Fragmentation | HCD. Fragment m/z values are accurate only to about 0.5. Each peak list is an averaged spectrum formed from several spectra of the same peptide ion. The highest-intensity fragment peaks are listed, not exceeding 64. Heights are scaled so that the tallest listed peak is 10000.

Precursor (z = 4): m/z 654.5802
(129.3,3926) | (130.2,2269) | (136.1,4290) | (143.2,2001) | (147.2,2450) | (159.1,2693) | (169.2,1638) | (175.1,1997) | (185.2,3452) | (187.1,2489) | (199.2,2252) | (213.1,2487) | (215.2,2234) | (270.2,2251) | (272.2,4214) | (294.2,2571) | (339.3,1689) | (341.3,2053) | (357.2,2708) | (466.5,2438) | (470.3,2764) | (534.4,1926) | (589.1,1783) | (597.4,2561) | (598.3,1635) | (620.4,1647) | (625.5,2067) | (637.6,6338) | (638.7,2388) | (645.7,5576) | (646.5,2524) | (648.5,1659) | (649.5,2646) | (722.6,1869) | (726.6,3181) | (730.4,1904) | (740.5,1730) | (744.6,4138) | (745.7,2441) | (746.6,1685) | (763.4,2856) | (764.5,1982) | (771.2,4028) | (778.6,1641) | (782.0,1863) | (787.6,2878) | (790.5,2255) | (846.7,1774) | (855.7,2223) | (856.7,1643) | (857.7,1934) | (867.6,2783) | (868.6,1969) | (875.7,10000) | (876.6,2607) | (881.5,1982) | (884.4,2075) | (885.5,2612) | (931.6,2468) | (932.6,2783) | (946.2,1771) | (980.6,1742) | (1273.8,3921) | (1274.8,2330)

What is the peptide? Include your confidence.
VDGLPDGAESTNSVPHDKFELLFK - 99%

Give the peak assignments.
147.2 -> y_1, 294.2 -> y_2, 649.5 -> y_5, 589.1 -> y_9++, 1273.8 -> y_10, 637.6 -> y_10++, 730.4 -> y_12++, 787.6 -> y_13++, 881.5 -> y_15++, 946.2 -> y_16++, 744.6 -> y_20+++, 215.2 -> b_2, 272.2 -> b_3, 597.4 -> b_6, 846.7 -> b_17++, 187.1 -> a_2, 357.2 -> a_4, 1274.8 -> y_10 M+1